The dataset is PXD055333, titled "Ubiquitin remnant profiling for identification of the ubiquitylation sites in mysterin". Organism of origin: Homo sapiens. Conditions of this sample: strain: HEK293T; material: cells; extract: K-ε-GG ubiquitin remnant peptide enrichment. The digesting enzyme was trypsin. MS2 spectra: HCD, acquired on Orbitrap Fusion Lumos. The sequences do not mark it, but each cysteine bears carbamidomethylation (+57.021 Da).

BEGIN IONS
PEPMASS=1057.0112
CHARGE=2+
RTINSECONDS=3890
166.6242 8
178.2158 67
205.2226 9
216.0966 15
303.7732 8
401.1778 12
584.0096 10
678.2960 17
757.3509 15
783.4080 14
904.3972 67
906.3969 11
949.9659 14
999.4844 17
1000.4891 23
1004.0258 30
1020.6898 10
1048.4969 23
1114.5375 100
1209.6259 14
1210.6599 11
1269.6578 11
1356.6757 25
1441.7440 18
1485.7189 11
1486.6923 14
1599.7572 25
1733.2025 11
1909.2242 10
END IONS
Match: SQGQLNEK[GG]PLPEGWEMR, near certain
Modifications: a diglycine remnant of ubiquitin on K8
Error: +1.0 ppm
Intensity explained: 55%
Backbone bonds with an ion: 8 of 16
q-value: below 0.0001
From protein: E3 ubiquitin-protein ligase Itchy homolog (ITCH, Q96J02)
Species: Homo sapiens
Precursor neutral mass: 2112.008 Da
Annotated peaks: 678.2960 -> y5 | 904.3972 -> y7 | 1114.5375 -> y9 | 1356.6757 -> y10 | 1485.7189 -> y11 | 1599.7572 -> y12 | 216.0966 -> b2 | 401.1778 -> b4 | 757.3509 -> b7 | 999.4844 -> b8 | 1209.6259 -> b10 | 1048.4969 -> precursor-NH3²⁺